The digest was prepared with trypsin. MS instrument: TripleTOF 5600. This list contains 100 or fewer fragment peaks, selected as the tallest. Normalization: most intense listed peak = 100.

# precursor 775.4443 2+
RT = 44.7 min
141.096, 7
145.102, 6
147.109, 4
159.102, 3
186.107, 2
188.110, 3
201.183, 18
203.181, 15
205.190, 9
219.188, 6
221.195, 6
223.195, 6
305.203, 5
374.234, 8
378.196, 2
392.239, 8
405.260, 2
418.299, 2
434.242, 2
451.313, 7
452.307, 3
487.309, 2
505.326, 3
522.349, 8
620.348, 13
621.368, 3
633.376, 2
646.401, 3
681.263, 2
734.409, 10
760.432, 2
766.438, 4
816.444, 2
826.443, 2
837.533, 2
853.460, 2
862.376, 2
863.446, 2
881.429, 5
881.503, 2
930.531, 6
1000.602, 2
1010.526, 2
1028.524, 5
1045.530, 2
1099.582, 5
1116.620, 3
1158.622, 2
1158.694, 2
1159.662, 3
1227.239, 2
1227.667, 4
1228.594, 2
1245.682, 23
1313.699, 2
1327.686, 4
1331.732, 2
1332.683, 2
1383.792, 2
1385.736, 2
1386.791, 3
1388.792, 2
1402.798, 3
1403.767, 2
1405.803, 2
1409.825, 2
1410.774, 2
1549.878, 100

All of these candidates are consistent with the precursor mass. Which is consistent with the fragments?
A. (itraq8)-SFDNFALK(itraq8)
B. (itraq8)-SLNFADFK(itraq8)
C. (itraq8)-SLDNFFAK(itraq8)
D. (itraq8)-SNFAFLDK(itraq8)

C, sequence (itraq8)-SLDNFFAK(itraq8). The number of matched b and y ions is 3 for A, 5 for B, 9 for C and 3 for D.

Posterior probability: 98%
Ion assignments:
392.24 → b1
451.31 → y1
487.31 → b2-H2O
505.33 → b2
522.35 → y2
620.35 → b3
734.41 → b4
766.44 → parent-H2O^2
863.45 → b5-H2O
930.53 → y5
1010.53 → b6-H2O
1028.52 → b6
1045.53 → y6
1099.58 → b7
1158.62 → y7